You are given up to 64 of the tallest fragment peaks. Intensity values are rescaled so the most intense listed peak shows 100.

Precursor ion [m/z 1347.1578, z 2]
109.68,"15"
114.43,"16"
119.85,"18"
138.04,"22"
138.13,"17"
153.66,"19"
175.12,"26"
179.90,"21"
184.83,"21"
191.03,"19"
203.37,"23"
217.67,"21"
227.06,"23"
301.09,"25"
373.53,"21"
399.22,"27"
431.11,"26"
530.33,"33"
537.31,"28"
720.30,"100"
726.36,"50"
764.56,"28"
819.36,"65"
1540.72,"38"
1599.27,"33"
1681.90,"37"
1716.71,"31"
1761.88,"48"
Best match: (pyro)-QVEQDHVIPSVYNLWADADLLER
Estimated probability: 0.60
Other contenders: anything else - 0.40
Neutral mass: 2692.301 Da
Explained peaks: 175.12 -> y1+, 530.33 -> y4+, 720.30 -> b6+, 819.36 -> b7+, 1761.88 -> y15+

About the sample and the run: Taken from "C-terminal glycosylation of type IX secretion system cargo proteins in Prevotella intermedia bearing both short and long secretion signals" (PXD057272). The analysed material came from Prevotella intermedia ATCC 25611 = DSM 20706. Digested with trypsin. Instrument of acquisition: Orbitrap Fusion Lumos.